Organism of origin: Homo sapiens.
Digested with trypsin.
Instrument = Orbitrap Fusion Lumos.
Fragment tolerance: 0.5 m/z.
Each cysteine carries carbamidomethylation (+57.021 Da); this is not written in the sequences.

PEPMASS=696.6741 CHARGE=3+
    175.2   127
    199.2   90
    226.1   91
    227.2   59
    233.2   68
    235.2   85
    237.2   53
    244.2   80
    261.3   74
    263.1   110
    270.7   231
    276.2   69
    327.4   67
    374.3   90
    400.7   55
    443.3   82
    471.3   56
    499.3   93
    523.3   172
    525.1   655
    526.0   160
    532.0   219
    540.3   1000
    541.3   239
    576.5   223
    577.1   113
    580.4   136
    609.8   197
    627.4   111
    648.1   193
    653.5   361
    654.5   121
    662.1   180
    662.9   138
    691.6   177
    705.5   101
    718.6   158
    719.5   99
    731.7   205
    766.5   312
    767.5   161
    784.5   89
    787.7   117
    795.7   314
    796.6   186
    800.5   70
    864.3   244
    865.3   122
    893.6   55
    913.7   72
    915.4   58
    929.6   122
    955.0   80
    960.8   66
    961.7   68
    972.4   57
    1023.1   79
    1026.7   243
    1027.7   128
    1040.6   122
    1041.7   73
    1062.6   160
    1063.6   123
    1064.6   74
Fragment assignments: 175.2: y1 | 443.3: y3 | 540.3: y4 | 270.7: y4^2+ | 653.5: y5 | 327.4: y5^2+ | 766.5: y6 | 929.6: y7 | 1026.7: y8 | 731.7: y12^2+ | 795.7: y13^2+ | 864.3: y14^2+ | 576.5: y14^3+ | 913.7: y15^2+ | 263.1: b2 | 499.3: b4 | 627.4: b5 | 1062.6: b9 | 532.0: b9^2+ | 580.4: b10^2+ | 662.1: b11^2+ | 718.6: b12^2+ | 235.2: a2 | 471.3: a4 | 541.3: y4 iso1 | 654.5: y5 iso1 | 767.5: y6 iso1 | 1027.7: y8 iso1 | 1063.6: b9 iso1
Candidate peptides:
1. FDVHQLANDPYLLPHMR, carrying a sodium ion in place of a proton (+21.982 Da) at an undetermined site (confidence 90%)
Protein: Serine/threonine-protein kinase tousled-like 1 (TLK1, Q9UKI8)
Organism: Homo sapiens
Observed mass: 2087.000 Da